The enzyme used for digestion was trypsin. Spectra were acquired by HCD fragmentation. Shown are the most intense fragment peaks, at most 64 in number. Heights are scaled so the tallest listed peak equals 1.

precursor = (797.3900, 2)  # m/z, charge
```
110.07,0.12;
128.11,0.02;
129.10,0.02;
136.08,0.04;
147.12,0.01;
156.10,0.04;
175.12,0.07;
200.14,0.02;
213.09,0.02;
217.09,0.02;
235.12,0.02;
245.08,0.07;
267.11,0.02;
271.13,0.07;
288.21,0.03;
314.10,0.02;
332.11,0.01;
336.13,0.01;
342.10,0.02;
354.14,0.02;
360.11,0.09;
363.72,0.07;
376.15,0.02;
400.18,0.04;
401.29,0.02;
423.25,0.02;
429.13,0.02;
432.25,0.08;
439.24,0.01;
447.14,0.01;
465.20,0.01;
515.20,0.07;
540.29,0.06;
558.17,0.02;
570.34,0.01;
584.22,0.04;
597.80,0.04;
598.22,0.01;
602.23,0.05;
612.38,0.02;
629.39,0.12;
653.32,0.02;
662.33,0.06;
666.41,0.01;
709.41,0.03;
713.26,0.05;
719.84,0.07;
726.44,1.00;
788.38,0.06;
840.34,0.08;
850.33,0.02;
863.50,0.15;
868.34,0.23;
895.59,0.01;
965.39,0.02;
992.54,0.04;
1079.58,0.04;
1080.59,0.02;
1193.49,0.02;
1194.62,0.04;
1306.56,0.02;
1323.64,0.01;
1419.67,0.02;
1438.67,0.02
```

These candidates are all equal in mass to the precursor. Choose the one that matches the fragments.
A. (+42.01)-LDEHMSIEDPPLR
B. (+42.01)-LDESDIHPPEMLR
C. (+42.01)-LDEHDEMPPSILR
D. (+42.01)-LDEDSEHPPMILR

The answer is D.

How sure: 99%
Assignments:
110.07  imm H
128.11  a1
156.10  b1
175.12  y1
217.09  internal SE
235.12  internal HP
245.08  internal DE
267.11  internal EH
271.13  b2
288.21  y2
314.10  internal EDS-18
332.11  internal EDS
336.13  internal SEH-18
342.10  internal DED-18
354.14  internal SEH
360.11  internal DED
363.72  y6(2+)
400.18  b3
401.29  y3
432.25  y7(2+)
439.24  internal PPMI
447.14  internal DEDS
515.20  b4
540.29  y9(2+)
584.22  b5-18
597.80  y10(2+)
602.23  b5
629.39  y5
653.32  y11-18(2+)
662.33  y11(2+)
709.41  y6-17
719.84  y12(2+)
726.44  y6
788.38  p-18(2+)
840.34  a7
850.33  b7-18
863.50  y7
868.34  b7
965.39  b8
992.54  y8
1079.58  y9
1193.49  b10
1306.56  b11
1323.64  y11
1419.67  b12
1438.67  y12